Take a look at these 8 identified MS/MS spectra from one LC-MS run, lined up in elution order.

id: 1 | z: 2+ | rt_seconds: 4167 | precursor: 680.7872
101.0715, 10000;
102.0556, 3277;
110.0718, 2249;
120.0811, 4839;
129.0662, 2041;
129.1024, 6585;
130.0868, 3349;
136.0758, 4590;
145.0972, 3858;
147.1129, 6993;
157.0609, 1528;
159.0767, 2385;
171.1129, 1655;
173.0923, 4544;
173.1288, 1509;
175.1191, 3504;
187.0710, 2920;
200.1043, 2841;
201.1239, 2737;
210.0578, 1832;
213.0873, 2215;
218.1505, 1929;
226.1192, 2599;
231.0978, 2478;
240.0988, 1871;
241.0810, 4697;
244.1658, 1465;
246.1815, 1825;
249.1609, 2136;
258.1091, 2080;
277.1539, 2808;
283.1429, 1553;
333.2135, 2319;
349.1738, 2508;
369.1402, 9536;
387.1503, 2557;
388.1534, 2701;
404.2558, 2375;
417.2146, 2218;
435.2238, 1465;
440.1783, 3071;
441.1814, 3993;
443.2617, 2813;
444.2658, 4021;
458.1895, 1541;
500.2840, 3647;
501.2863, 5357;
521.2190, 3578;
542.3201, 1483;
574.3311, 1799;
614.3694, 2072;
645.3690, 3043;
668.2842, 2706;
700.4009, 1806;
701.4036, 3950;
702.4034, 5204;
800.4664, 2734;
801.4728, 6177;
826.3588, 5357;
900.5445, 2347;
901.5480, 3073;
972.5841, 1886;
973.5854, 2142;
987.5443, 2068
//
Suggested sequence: ADNSFSAFGDSDK, 99%
Peak assignments: imm(F) 120.0811, y1-H2O 129.1024, y1-NH3 130.0868, y1 147.1129, a2 159.0767, b2 187.0710, y3 349.1738, b4 388.1534, y5 521.2190, y6 668.2842, y8 826.3588

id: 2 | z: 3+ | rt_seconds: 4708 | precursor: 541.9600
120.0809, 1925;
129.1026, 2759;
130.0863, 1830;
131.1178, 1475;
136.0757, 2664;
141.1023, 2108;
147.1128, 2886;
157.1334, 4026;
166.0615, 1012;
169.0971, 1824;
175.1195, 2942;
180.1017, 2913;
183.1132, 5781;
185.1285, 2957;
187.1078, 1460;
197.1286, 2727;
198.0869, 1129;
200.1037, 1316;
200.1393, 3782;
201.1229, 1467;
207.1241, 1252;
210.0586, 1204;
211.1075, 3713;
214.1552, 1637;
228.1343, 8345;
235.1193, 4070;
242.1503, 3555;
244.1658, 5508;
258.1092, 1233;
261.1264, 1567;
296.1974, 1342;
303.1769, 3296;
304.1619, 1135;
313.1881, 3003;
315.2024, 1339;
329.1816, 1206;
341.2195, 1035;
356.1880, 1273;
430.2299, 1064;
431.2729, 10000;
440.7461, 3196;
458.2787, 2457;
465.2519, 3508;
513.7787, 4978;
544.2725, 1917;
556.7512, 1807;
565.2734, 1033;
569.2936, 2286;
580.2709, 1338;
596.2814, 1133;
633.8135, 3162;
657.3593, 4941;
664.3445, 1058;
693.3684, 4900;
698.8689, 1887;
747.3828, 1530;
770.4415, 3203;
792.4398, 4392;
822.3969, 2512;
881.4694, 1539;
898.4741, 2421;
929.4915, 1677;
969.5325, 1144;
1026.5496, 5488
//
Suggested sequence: LNLQEPHVFDQRK, 99%
Peak assignments: imm(F) 120.0809, y1-H2O 129.1026, y1-NH3 130.0863, y1 147.1128, a2 200.1393, b2-NH3 211.1075, b2 228.1343, b3 341.2195, y3 431.2729, y7++ 465.2519, y8++ 513.7787, y9-H2O++ 569.2936, internal PHVFD 596.2814, y10-NH3++ 633.8135, y5 693.3684, y11++ 698.8689, y12-NH3++ 747.3828, y6 792.4398, y7 929.4915, y8 1026.5496

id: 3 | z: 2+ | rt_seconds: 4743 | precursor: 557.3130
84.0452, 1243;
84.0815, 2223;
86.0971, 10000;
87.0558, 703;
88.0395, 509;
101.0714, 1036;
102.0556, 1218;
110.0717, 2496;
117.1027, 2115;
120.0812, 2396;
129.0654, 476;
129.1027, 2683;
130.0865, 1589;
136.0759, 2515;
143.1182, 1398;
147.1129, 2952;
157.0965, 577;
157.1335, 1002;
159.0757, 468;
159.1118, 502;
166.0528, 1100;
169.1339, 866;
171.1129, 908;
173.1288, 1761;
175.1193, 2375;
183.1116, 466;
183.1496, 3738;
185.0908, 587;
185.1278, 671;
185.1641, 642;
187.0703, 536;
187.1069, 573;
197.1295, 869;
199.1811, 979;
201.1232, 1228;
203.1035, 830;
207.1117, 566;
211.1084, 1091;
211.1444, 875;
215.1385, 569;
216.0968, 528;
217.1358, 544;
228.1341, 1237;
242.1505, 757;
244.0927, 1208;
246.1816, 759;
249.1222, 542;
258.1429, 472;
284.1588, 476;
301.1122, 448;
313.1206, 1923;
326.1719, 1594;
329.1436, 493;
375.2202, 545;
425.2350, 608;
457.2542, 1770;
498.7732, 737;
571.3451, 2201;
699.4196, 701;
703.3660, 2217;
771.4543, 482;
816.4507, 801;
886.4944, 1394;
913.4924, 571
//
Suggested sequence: VQDSLPVEVK, 99%
Peak assignments: imm(E-H2O) 84.0452, imm(K-NH3) 84.0815, imm(L/I) 86.0971, imm(D) 88.0395, imm(Q) 101.0714, imm(E) 102.0556, y1-H2O 129.1027, y1-NH3 130.0865, y1 147.1129, b2-NH3 211.1084, b2 228.1341, y2 246.1816, internal PVE 326.1719, y3 375.2202, y9-H2O++ 498.7732, y5 571.3451, y7 771.4543, y8 886.4944

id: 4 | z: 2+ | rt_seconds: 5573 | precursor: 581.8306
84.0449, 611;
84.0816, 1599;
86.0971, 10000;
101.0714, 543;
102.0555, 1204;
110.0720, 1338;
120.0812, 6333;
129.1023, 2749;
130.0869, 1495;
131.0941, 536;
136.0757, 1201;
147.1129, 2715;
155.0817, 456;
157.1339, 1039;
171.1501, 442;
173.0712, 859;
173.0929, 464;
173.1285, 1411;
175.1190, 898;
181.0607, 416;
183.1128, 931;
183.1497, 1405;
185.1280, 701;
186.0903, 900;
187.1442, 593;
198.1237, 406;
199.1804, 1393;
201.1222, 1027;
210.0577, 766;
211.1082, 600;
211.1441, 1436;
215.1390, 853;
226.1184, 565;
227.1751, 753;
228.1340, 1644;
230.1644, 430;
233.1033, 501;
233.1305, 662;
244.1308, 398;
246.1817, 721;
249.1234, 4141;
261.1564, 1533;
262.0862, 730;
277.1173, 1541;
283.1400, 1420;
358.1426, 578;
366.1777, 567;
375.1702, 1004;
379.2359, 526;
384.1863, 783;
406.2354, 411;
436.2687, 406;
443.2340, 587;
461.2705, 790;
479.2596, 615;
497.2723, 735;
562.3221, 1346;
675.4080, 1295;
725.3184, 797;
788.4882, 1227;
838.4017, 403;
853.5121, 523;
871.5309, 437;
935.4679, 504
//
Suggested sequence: LNM(+15.99)LLTSLNK, 99%
Peak assignments: imm(K-NH3) 84.0816, imm(L/I) 86.0971, y1-H2O 129.1023, y1-NH3 130.0869, y1 147.1129, b2-NH3 211.1082, b2 228.1340, y2-NH3 244.1308, y2 261.1564, b3-NH3 358.1426, b3 375.1702, y4 461.2705, y5 562.3221, y6 675.4080, y7 788.4882, y8-CH4SO 871.5309

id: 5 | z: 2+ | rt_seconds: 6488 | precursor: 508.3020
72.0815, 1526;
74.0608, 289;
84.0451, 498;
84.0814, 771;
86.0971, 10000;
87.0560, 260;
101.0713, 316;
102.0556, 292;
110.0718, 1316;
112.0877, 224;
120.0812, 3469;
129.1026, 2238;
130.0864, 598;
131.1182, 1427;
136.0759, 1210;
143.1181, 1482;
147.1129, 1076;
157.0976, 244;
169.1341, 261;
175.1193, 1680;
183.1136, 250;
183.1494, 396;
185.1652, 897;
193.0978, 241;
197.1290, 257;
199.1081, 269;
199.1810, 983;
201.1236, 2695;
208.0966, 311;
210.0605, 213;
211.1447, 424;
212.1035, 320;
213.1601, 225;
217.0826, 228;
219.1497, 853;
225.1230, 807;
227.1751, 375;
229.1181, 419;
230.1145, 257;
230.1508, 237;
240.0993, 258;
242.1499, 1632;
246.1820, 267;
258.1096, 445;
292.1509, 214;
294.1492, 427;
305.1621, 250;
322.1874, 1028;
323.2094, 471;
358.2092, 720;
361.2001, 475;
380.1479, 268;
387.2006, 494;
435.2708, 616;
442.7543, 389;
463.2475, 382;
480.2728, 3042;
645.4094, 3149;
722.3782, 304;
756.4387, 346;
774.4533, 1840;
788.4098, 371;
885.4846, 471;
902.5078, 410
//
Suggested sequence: IQEPILFR, 99%
Peak assignments: imm(E-H2O) 84.0451, imm(L/I) 86.0971, imm(Q) 101.0713, imm(E) 102.0556, imm(R-NH3) 112.0877, imm(F) 120.0812, y1 175.1193, internal PI-CO 183.1494, internal IL-CO 199.1810, internal PI 211.1447, b2-NH3 225.1230, internal IL 227.1751, internal QE-CO 230.1145, internal QE-H2O 240.0993, b2 242.1499, internal QE 258.1096, y2-NH3 305.1621, y2 322.1874, y5++ 323.2094, y3 435.2708, y7-H2O++ 442.7543, y5 645.4094, y6-H2O 756.4387, y6 774.4533, y7-NH3 885.4846, y7 902.5078

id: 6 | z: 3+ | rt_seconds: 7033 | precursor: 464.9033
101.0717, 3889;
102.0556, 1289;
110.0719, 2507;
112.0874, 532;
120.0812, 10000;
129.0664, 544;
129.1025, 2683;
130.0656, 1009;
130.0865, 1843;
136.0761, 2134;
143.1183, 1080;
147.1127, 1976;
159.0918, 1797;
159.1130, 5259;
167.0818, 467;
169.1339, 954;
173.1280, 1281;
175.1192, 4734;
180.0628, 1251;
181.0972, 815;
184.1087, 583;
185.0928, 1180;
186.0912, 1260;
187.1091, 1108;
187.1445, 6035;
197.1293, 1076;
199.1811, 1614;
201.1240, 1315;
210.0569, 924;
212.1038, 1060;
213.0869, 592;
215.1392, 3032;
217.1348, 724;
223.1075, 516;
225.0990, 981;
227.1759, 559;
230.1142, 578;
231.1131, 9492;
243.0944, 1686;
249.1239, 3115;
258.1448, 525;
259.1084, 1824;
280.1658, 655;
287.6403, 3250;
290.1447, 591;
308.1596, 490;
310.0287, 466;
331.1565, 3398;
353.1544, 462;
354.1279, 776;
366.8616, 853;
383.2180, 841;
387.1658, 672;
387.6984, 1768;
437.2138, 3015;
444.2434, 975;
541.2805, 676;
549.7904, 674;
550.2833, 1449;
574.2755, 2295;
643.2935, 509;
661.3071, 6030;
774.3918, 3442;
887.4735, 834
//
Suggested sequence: EFQTLLSHFDR, 99%
Peak assignments: imm(Q) 101.0717, a1 102.0556, imm(H) 110.0719, imm(R-NH3) 112.0874, imm(F) 120.0812, internal LS-CO 173.1280, y1 175.1192, internal TL-CO 187.1445, internal TL-H2O 197.1293, internal LL-CO 199.1811, internal LS 201.1240, internal QT-H2O 212.1038, internal TL 215.1392, internal SH 225.0990, internal LL 227.1759, internal QT 230.1142, a2 249.1239, b2-H2O 259.1084, y4++ 287.6403, y2 290.1447, y5++ 331.1565, b3-H2O 387.1658, y6++ 387.6984, y3 437.2138, y7++ 444.2434, y9-H2O++ 549.7904, y9-NH3++ 550.2833, y4 574.2755, y5-H2O 643.2935, y5 661.3071, y6 774.3918, y7 887.4735

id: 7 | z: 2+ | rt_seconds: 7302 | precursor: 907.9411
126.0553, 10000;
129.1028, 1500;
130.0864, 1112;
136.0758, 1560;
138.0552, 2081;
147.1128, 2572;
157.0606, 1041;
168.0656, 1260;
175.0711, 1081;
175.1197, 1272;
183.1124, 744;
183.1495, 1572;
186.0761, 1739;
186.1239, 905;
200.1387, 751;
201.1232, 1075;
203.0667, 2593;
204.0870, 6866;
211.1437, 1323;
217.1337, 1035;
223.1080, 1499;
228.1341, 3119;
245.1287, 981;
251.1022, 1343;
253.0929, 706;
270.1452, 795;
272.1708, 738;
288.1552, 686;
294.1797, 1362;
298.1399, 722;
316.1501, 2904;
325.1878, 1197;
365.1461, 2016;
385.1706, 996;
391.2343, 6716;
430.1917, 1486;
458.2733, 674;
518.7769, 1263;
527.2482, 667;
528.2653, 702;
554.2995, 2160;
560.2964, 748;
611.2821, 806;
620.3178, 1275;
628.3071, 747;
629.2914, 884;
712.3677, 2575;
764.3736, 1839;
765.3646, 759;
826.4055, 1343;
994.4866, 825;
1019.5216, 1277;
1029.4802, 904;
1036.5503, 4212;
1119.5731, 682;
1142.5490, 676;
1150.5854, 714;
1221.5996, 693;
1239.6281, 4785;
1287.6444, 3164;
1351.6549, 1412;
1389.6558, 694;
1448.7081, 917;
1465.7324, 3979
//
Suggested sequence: SYNVPLM(+15.99)MVGGGGYTPR, 85%
Peak assignments: imm(Y) 136.0758, y1 175.1197, a2 223.1080, b2 251.1022, y2 272.1708, b3 365.1461, y8 764.3736, y10 994.4866, y13 1351.6549

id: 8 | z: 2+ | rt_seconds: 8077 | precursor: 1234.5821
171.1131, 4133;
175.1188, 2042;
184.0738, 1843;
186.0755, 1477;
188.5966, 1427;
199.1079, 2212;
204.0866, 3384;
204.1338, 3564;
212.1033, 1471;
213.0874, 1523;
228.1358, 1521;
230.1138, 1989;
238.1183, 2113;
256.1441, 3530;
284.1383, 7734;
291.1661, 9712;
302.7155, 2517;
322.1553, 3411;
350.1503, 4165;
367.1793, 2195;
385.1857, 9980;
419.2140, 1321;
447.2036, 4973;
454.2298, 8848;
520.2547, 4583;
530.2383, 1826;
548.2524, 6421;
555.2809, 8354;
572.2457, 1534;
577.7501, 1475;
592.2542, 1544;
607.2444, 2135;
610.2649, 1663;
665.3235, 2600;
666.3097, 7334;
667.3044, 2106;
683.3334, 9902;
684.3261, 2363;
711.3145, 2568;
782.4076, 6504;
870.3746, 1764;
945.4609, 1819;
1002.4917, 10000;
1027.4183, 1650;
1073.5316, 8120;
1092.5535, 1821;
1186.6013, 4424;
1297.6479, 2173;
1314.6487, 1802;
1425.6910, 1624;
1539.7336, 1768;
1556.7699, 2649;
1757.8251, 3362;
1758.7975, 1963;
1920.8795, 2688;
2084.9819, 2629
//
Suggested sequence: TPWYYSNNQQLAGYVQTYSGK, 99%
Peak assignments: a2 171.1131, b2 199.1079, y2 204.1338, internal QT-H2O 212.1033, internal VQ 228.1358, internal QT 230.1138, internal PW-CO 256.1441, internal PW 284.1383, y3 291.1661, internal WY-CO 322.1553, internal WY 350.1503, b3-H2O 367.1793, b3 385.1857, internal PWY 447.2036, y4 454.2298, a4 520.2547, b4-H2O 530.2383, b4 548.2524, y5 555.2809, internal PWYY 610.2649, y6-H2O 665.3235, y6-NH3 666.3097, y6 683.3334, b5 711.3145, y7 782.4076, y8 945.4609, y9 1002.4917, y10 1073.5316, y11 1186.6013, y12-NH3 1297.6479, y12 1314.6487, y13-NH3 1425.6910, y14-NH3 1539.7336, y14 1556.7699, y16 1757.8251, y17 1920.8795

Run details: Organisms in this study: Caenorhabditis elegans and Homo sapiens. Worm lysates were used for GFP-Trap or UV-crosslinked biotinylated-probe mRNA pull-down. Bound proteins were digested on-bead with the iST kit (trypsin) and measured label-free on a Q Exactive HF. The protease used was trypsin. The instrument in this experiment was Q Exactive HF; ions were fragmented by HCD.